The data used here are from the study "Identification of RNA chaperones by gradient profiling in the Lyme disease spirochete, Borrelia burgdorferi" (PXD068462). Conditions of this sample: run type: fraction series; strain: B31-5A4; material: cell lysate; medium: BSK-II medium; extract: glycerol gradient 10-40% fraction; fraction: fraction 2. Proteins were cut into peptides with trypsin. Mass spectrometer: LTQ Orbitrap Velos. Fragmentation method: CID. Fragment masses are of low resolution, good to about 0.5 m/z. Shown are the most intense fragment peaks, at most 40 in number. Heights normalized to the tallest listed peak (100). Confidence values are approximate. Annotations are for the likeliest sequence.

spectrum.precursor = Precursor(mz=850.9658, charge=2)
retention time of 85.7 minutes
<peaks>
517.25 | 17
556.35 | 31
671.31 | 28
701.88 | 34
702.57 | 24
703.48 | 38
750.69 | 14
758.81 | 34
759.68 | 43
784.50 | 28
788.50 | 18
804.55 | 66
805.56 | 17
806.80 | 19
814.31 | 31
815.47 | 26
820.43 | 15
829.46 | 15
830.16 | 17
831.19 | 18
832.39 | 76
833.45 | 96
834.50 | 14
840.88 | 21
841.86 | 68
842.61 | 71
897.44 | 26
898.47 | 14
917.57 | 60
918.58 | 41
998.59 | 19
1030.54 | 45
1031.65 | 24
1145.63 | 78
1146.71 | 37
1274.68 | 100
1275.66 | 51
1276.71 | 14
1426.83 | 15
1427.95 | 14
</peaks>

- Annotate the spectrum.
    517.25 y5
  556.35 b5
  671.31 b6
  701.88 y12^2+
  703.48 y6
  758.81 y13^2+
  784.50 b7
  804.55 y7
  805.56 y7 13C
  841.86 prec-18^2+
  897.44 b8
  898.47 b8 13C
  917.57 y8
  918.58 y8 13C
  998.59 b9
  1030.54 y9
  1031.65 y9 13C
  1145.63 y10
  1146.71 y10 13C
  1274.68 y11
  1275.66 y11 13C
  1426.83 b12
  1427.95 b12 13C

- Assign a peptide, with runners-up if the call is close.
  1. ALNKEDILTWLEGAK, confident

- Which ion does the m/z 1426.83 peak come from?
  The signal at m/z 1426.83 is annotated b12: the first 12 residues (ALNKEDILTWLE), charge 1+.